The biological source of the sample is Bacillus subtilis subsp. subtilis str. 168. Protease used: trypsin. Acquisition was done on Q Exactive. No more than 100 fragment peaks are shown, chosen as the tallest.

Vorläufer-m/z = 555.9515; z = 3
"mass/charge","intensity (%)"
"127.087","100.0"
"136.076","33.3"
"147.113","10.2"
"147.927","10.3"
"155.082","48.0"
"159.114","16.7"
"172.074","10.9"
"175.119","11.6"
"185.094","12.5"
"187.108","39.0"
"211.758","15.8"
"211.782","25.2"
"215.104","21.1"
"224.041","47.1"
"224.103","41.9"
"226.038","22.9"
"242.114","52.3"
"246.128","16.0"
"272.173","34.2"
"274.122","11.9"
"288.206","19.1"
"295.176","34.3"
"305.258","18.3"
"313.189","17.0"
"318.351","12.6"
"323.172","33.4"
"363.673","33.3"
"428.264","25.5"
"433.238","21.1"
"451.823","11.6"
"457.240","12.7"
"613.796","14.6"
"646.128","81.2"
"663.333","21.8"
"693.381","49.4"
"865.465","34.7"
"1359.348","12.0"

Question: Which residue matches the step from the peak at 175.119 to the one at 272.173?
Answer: The difference is 97.054, which corresponds to proline (P), residue mass 97.053.

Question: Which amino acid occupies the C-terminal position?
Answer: Arginine, R.

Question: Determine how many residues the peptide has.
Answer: Number of residues: 17.

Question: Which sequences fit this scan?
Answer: GPSVVDVM[Oxidation]TAGAHGVPR (99%)

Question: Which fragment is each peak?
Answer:
| m/z | ion |
|---|---|
| 127.087 | a2 |
| 155.082 | b2 |
| 159.114 | internal SV-CO |
| 175.119 | y1 |
| 185.094 | internal PS |
| 187.108 | internal SV |
| 215.104 | internal VD |
| 224.103 | b3-H2O |
| 242.114 | b3 |
| 272.173 | y2 |
| 323.172 | b4-H2O |
| 428.264 | y4 |
| 433.238 | y9++ |
| 613.796 | y12++ |
| 663.333 | y13++ |
| 693.381 | y7 |
| 865.465 | y9 |